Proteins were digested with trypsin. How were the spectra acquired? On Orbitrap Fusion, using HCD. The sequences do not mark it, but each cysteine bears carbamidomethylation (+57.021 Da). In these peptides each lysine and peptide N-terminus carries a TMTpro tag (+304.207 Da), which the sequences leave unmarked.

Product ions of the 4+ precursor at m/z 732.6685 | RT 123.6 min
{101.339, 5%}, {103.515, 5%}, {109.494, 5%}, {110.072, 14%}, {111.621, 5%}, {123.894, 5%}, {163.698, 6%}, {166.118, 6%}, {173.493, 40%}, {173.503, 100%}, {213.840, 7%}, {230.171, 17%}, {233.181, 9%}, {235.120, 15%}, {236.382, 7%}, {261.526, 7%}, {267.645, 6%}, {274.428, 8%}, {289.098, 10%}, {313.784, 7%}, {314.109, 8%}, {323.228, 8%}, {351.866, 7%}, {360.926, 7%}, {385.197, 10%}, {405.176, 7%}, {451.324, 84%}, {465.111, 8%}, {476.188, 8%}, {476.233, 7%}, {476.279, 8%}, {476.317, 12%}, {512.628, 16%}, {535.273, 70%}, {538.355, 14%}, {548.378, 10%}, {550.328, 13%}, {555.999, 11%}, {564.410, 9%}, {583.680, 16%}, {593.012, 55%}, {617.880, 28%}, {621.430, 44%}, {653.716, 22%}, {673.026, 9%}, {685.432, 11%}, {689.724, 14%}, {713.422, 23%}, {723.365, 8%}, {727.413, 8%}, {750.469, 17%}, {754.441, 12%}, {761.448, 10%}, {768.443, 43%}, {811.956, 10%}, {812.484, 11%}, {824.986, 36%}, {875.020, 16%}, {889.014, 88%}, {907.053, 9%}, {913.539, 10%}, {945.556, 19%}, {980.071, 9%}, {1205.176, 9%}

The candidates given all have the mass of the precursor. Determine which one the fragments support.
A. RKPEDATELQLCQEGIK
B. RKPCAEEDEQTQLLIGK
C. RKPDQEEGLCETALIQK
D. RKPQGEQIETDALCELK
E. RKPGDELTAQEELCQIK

Best fit: A
Counting the matched b and y ions gives 13 for A, 2 for B, 1 for C, 2 for D and 2 for E.

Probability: 99%
Peak labels: {"289.098": "internal CQ", "451.324": "y1", "512.628": "b8+++", "550.328": "b9+++", "564.410": "y2", "593.012": "b10+++", "617.880": "b5++", "621.430": "y3", "750.469": "y4", "768.443": "b8++", "811.956": "y11++", "824.986": "b9++", "889.014": "b10++", "945.556": "b11++"}